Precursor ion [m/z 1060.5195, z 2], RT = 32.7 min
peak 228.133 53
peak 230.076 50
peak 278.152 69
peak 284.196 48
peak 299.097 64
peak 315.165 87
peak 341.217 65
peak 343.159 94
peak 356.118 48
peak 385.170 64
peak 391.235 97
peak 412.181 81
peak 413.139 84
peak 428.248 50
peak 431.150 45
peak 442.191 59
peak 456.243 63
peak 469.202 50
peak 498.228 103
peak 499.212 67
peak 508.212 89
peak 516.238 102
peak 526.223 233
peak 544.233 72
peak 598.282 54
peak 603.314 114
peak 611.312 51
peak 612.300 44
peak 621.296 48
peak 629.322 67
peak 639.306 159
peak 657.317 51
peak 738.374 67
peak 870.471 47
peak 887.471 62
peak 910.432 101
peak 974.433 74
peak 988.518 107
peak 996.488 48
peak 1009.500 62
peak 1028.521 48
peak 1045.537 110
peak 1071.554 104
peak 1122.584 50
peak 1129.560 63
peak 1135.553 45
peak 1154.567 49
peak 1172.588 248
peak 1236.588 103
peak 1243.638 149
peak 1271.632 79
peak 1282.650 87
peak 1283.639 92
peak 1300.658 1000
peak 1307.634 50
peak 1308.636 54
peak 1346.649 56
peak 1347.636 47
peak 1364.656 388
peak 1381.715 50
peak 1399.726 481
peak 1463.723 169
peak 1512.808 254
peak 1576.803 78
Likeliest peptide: GGSN[Deamidated]GGLLVGATM[Oxidation]TQRPDLMK
Confidence: high, 90%
PTMs: deamidation on N4 and oxidation on M13
Calculated mass: 2119.0402 Da
Intensity explained: 68%
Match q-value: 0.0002
Protein match: prolyl oligopeptidase (Fjoh_1313, A5FKD2)
Residues: 547-567
Observed mass: 2119.024 Da
Order not fixed by the main ion series: G1-G6, A11-T12, Q15-R16, P17-D18, M20-K21
Matched peaks:
peak 228.133 53 = int. GGL
peak 230.076 50 = int. N[Deamidated]GG
peak 278.152 69 = y2
peak 284.196 48 = int. GLL
peak 299.097 64 = b4-H2O
peak 315.165 87 = unassigned
peak 341.217 65 = int. GGLL
peak 343.159 94 = int. N[Deamidated]GGL
peak 356.118 48 = b5-H2O
peak 385.170 64 = unassigned
peak 391.235 97 = y3
peak 412.181 81 = unassigned
peak 413.139 84 = b6-H2O
peak 428.248 50 = unassigned
peak 431.150 45 = b6
peak 442.191 59 = unassigned
peak 456.243 63 = unassigned
peak 469.202 50 = unassigned
peak 498.228 103 = unassigned
peak 499.212 67 = unassigned
peak 508.212 89 = unassigned
peak 516.238 102 = a7
peak 526.223 233 = b7-H2O
peak 544.233 72 = b7
peak 598.282 54 = unassigned
peak 603.314 114 = y5
peak 611.312 51 = unassigned
peak 612.300 44 = unassigned
peak 621.296 48 = unassigned
peak 629.322 67 = a8
peak 639.306 159 = b8-H2O
peak 657.317 51 = b8
peak 738.374 67 = b9-H2O
peak 870.471 47 = unassigned
peak 887.471 62 = y7
peak 910.432 101 = unassigned
peak 974.433 74 = unassigned
peak 988.518 107 = y8
peak 996.488 48 = unassigned
peak 1009.500 62 = unassigned
peak 1028.521 48 = precursor-CH4SO++
peak 1045.537 110 = unassigned
peak 1071.554 104 = y9-CH4SO
peak 1122.584 50 = unassigned
peak 1129.560 63 = unassigned
peak 1135.553 45 = y9
peak 1154.567 49 = unassigned
peak 1172.588 248 = unassigned
peak 1236.588 103 = unassigned
peak 1243.638 149 = y11-CH4SO
peak 1271.632 79 = unassigned
peak 1282.650 87 = unassigned
peak 1283.639 92 = unassigned
peak 1300.658 1000 = y12-CH4SO
peak 1307.634 50 = y11
peak 1308.636 54 = y11 M+1
peak 1346.649 56 = y12-H2O
peak 1347.636 47 = y12-NH3
peak 1364.656 388 = y12
peak 1381.715 50 = unassigned
peak 1399.726 481 = y13-CH4SO
peak 1463.723 169 = y13
peak 1512.808 254 = y14-CH4SO
peak 1576.803 78 = y14

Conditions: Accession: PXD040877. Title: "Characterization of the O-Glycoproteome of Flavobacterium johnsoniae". Organism: Flavobacterium johnsoniae UW101. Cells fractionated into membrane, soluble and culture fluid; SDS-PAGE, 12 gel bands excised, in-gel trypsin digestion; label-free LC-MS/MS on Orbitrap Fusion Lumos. Recorded for this sample: strain: UW101; material: soluble fraction; extract: SDS-PAGE gel bands, trypsin digest. Proteins were subjected to digestion with trypsin. Data were collected on Orbitrap Fusion Lumos.